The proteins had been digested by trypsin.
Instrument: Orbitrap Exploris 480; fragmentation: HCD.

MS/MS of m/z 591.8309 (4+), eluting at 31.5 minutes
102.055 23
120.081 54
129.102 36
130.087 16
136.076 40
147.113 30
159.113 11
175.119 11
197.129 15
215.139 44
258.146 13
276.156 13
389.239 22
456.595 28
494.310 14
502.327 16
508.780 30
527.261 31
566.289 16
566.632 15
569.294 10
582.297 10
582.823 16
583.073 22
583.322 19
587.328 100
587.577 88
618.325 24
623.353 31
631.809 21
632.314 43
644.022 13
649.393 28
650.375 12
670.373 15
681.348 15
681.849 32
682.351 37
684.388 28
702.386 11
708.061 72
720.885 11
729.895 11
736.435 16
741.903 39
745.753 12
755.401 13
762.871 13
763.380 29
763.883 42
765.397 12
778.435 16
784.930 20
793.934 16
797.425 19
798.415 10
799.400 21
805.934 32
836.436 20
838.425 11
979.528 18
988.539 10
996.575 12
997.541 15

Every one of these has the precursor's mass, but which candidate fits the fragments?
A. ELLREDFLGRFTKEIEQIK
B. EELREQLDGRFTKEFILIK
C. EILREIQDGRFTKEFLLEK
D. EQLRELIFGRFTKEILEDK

Best fit: C
Ion matches (b and y): 7 for A, 3 for B, 18 for C and 5 for D.

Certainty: 99%
Interpreted peaks: a1 = 102.055 | immonium F = 120.081 | y1-18 = 129.102 | y1-17 = 130.087 | y1 = 147.113 | a2 = 215.139 | y2-18 = 258.146 | y2 = 276.156 | y3 = 389.239 | y11^3 = 456.595 | b4-18 = 494.310 | y4 = 502.327 | parent-18^4 = 587.328 | parent-17^4 = 587.577 | y15^3 = 618.325 | b5-18 = 623.353 | y5 = 649.393 | y16^3 = 670.373 | y11^2 = 684.388 | y17^3 = 708.061 | b12-18^2 = 720.885 | b12^2 = 729.895 | b6-18 = 736.435 | y12^2 = 741.903 | y18^3 = 745.753 | y6 = 778.435 | b13-18^2 = 784.930 | b13^2 = 793.934 | y13-17^2 = 797.425 | y13^2 = 805.934 | b8-18 = 979.528 | b16^2 = 988.539 | b8 = 997.541